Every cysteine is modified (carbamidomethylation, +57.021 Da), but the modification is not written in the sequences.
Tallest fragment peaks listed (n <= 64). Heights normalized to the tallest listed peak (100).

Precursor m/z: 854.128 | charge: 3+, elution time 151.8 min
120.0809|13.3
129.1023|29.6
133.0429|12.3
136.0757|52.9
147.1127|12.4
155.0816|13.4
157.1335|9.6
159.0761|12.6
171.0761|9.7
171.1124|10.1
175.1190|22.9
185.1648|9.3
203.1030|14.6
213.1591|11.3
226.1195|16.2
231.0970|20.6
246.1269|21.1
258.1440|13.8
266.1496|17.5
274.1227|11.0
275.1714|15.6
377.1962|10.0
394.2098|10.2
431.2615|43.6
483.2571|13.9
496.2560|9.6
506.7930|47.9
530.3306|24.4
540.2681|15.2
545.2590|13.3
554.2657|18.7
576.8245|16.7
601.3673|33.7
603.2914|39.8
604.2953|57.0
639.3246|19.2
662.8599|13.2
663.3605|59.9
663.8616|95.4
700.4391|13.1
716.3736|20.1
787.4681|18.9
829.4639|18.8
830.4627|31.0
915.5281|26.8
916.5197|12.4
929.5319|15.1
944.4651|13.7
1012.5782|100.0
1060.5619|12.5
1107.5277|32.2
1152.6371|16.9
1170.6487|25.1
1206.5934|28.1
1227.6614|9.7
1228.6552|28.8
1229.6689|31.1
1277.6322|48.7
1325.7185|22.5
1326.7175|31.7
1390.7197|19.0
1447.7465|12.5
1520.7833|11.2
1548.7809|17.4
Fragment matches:
147.11: y1
275.17: y2
431.26: y4
530.33: y5
601.37: y6
700.44: y7
787.47: y8
915.53: y10
1012.58: y11
506.79: y11++
1170.65: y13
274.12: b2
944.47: b8
1107.53: b9
554.27: b9++
1206.59: b10
1277.63: b11
639.32: b11++
1390.72: b12
1447.75: b13
1548.78: b14
129.10: y1-H2O
258.14: y2-NH3
1152.64: y13-H2O
576.82: y13-H2O++
545.26: b9-H2O++
133.04: a1
246.13: a2
1520.78: a14
155.08: internal PG
159.08: internal GT
171.11: internal GL
203.10: internal ET-CO
226.12: internal PGA
231.10: internal ET
483.26: internal PGASVA
136.08: imm Y
Best candidate: CLNGLRETYVALGTPGASVAVGVQK
Posterior probability: 0.90
Mods: only the fixed ones; Formula: C111H186N32O35S; Order not fixed by the main ion series: C1-L2, N3-T8, G16-A17, G22-V23

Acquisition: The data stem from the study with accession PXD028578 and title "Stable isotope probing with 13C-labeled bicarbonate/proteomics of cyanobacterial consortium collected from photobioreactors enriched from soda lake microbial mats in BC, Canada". The protein sample was treated with trypsin for digestion. The instrument in this experiment was Q Exactive; ions were fragmented by HCD.